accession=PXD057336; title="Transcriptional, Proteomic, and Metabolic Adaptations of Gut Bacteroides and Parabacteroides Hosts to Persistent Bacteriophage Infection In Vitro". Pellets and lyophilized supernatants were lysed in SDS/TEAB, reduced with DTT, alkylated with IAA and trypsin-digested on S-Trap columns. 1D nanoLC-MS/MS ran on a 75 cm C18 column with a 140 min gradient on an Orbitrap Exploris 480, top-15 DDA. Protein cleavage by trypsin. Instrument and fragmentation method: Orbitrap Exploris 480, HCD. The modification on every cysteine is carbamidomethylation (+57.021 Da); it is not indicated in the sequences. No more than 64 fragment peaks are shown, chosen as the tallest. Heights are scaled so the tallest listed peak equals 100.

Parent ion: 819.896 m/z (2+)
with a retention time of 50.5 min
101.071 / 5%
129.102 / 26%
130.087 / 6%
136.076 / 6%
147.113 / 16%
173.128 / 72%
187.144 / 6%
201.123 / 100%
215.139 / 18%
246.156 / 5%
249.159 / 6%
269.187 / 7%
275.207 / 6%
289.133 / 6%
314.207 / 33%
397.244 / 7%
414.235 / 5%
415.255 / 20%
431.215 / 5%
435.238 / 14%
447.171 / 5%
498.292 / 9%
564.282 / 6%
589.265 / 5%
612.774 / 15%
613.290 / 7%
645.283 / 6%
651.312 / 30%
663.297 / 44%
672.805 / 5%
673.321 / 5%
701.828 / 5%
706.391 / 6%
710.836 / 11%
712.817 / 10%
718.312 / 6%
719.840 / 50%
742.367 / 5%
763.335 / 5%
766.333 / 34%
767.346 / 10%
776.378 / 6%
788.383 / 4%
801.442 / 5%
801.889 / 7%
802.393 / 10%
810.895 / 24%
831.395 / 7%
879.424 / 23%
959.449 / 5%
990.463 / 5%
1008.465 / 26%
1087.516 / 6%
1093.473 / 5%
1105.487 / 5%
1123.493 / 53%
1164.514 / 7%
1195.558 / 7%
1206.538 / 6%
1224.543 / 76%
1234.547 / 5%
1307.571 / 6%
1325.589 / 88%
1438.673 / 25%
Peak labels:
y(1)-H2O+	129.102
y(1)-NH3+	130.087
y(1)+	147.113
a(2)+	173.128
internal LT-CO	187.144
b(2)+	201.123
internal LT	215.139
y(2)+	275.207
internal CK	289.133
b(3)+	314.207
b(4)-H2O+	397.244
b(4)+	415.255
y(7)-H2O++	431.215
y(3)+	435.238
internal TTDE	447.171
b(5)-H2O+	498.292
y(4)+	564.282
y(10)++	612.774
y(5)+	651.312
y(11)++	663.297
y(12)-H2O++	710.836
y(12)++	719.840
b(7)-H2O+	742.367
y(6)+	766.333
y(13)++	776.378
p-H2O++	810.895
y(7)+	879.424
y(8)-H2O+	990.463
y(8)+	1008.465
y(9)-H2O+	1105.487
y(9)+	1123.493
y(10)-H2O+	1206.538
y(10)+	1224.543
y(11)-H2O+	1307.571
y(11)+	1325.589
y(12)+	1438.673
Call: SLLTTDEIDSECKK, 99%
Modifications: only the fixed ones
Calculated monoisotopic mass: 1637.7818 Da
Share of listed intensity explained: 83%
Protein's organism: Bacteroides intestinalis